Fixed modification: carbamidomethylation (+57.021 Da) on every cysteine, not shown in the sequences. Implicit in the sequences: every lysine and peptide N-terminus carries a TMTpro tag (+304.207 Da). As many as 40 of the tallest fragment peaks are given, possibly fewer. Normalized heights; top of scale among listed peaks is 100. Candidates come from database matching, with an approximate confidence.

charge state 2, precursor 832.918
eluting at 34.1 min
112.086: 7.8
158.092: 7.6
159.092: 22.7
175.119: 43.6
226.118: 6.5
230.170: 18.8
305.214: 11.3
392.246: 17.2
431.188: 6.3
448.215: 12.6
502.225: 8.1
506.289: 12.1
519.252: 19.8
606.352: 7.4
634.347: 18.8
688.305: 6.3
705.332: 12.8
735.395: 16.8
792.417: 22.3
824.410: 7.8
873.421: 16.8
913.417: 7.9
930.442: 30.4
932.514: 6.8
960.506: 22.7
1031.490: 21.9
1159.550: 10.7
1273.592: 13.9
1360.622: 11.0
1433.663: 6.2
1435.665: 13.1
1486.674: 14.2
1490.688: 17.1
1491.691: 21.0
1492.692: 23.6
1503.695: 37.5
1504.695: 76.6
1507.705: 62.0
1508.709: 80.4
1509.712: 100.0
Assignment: SNQTGPAWAGSER
Probability correct: 99%
Other possibilities: -
Modifications: only the fixed ones | Calculated monoisotopic mass: 1663.8239 Da | Share of listed intensity explained: 45% | Cleavages seen: 9 of 12 | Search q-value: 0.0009 | Source protein: Eukaryotic translation initiation factor 2 subunit 2 (EIF2S2, P20042) | Protein's organism: Homo sapiens | Observed mass: 1663.821 Da | Termini: one end was not made by the enzyme | Order not shown by the fragments: P6-A7, G10-E12
Interpreted peaks: 112.086 (Imm-R-NH3); 158.092 (y1-NH3); 159.092 (Imm-W); 175.119 (y1); 226.118 (int GPA); 305.214 (intact tag); 392.246 (b1); 431.188 (y4-NH3); 448.215 (y4); 502.225 (y5-NH3); 506.289 (b2); 519.252 (y5); 606.352 (a3); 634.347 (b3); 688.305 (y6-NH3); 705.332 (y6); 735.395 (b4); 792.417 (b5); 824.410 (precursor-NH3 2+); 873.421 (y8); 913.417 (y9-NH3); 930.442 (y9); 932.514 (a7); 960.506 (b7); 1031.490 (y10); 1159.550 (y11); 1273.592 (y12)

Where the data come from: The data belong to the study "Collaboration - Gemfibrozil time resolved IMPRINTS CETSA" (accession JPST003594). Biological source: Homo sapiens. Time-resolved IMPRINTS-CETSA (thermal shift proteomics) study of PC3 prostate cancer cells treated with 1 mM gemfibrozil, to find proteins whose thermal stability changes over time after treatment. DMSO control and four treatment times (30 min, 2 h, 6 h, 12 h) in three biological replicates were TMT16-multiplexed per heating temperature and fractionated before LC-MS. Enzymatic digestion was performed using trypsin. Data were collected with HCD fragmentation on Q Exactive.